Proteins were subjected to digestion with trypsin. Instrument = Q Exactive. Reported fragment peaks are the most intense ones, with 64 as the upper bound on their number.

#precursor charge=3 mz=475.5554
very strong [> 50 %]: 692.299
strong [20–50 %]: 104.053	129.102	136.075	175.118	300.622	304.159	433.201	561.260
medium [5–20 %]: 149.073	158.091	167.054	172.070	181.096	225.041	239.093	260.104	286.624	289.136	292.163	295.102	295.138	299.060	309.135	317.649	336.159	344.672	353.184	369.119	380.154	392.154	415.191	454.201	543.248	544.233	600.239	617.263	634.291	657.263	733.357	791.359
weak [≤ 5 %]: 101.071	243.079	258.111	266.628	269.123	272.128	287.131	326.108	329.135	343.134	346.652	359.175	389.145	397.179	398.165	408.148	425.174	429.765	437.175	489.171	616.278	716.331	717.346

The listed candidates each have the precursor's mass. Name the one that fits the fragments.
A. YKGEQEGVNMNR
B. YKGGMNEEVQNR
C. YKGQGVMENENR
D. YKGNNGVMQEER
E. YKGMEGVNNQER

D, peptide YKGNNGVMQEER. The b and y ion matches total 2 for A, 2 for B, 3 for C, 12 for D and 4 for E.

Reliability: confident, 98%
Labelled peaks: 175.118 y1 | 304.159 y2 | 433.201 y3 | 561.260 y4 | 692.299 y5 | 346.652 y5^2+ | 791.359 y6 | 292.163 b2 | 289.136 b5^2+ | 634.291 b6 | 317.649 b6^2+ | 733.357 b7 | 158.091 y1-17 | 287.131 y2-17 | 415.191 y3-18 | 543.248 y4-18 | 544.233 y4-17 | 272.128 y4-18^2+ | 616.278 b6-18 | 617.263 b6-17 | 309.135 b6-17^2+ | 716.331 b7-17 | 172.070 internal-GN | 260.104 internal-MQ | 343.134 internal-GNNG | 359.175 internal-VMQ | 389.145 internal-MQE | 101.071 imm(Q) | 104.053 imm(M) | 136.075 imm(Y)